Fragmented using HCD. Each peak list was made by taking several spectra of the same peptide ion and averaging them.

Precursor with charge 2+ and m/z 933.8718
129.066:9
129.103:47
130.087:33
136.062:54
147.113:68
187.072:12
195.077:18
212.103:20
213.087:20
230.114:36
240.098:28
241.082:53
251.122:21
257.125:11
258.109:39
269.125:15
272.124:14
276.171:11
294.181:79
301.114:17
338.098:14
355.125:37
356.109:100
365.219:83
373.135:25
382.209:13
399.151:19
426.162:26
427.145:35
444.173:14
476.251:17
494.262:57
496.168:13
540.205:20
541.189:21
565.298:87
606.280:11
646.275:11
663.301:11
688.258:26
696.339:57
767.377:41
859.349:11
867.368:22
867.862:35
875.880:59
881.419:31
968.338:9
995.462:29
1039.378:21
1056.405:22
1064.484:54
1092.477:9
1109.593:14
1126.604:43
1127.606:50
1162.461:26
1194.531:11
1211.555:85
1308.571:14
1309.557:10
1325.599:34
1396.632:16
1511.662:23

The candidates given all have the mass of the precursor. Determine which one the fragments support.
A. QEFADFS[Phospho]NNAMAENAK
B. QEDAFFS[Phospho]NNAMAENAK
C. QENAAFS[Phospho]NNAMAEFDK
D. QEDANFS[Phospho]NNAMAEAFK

It is D, QEDANFS[Phospho]NNAMAEAFK. Count the b and y ions that match: 3 for A, 5 for B, 3 for C and 13 for D.

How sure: 99%
What each peak is:
| m/z | ion |
|---|---|
| 356.11 | b3-NH3 |
| 565.30 | y5 |
| 1211.56 | y11-H3PO4 |
| 365.22 | y3 |
| 294.18 | y2 |
| 147.11 | y1 |
| 696.34 | y6 |
| 494.26 | y4 |
| 1064.48 | y10-H3PO4 |
| 241.08 | b2-NH3 |
| 129.10 | y1-H2O |
| 767.38 | y7 |
| 258.11 | b2 |
| 355.13 | b3-H2O |
| 230.11 | a2 |
| 427.15 | b4-NH3 |
| 1325.60 | y12-H3PO4 |
| 130.09 | y1-NH3 |
| 881.42 | y8 |
| 995.46 | y9 |
| 240.10 | b2-H2O |
| 426.16 | b4-H2O |
| 688.26 | b6-NH3 |
| 1162.46 | y10 |
| 373.14 | b3 |
| 1511.66 | y14-H3PO4 |
| 541.19 | b5-NH3 |
| 540.21 | b5-H2O |
| 301.11 | internal DAN |
| 476.25 | y4-H2O |
| 1396.63 | y13-H3PO4 |
| 272.12 | internal AEA |
| 444.17 | b4 |
| 187.07 | internal DA |
| 606.28 | y11-H3PO4²⁺ |
| 663.30 | y12-H3PO4²⁺ |
| 276.17 | y2-H2O |